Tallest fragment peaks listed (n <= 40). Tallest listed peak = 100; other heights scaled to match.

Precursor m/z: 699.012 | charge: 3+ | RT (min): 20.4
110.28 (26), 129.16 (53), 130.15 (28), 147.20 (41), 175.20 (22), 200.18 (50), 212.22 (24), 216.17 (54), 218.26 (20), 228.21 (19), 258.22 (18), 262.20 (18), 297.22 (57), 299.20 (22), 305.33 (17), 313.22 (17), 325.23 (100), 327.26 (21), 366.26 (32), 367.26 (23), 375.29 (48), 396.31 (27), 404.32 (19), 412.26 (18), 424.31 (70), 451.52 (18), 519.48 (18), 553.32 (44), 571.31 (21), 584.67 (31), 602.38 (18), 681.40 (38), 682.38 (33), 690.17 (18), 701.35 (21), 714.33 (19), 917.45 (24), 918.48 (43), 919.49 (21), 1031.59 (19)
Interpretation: SQLTHINAAGEAHM[+15.9949]VDVSAK - fairly confident, 90%
Modifications: oxidation on M14 | Chemical formula: C87H143N27O31S | Cleavages seen: 6 of 19 | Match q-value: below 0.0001 | Organism: Escherichia coli | Residues the ladder does not order: S1-Q2, L3-V15
Peaks accounted for: 216.17 (b_2), 129.16 (y_1-18), 200.18 (y_2-18), 918.48 (b_9-18), 147.20 (y_1), 571.31 (y_11-18^2+), 218.26 (y_2), 404.32 (y_4), 412.26 (b_4-18), 519.48 (y_5), 305.33 (y_3)

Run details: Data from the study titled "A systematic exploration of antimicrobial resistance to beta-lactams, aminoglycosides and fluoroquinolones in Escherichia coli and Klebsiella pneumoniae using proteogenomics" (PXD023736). The sample was obtained from Escherichia coli. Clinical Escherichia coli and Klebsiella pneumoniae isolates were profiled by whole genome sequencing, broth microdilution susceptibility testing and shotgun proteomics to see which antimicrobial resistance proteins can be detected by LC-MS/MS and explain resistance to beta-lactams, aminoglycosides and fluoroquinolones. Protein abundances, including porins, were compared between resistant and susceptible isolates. Conditions of this sample: material: cell pellet; medium: Mueller-Hinton II broth; time: overnight culture. Proteolysis was carried out with trypsin. Mass spectrometer: Orbitrap Fusion Lumos. Fragmentation method: HCD. The fragment scans are low resolution (about ±0.5 m/z).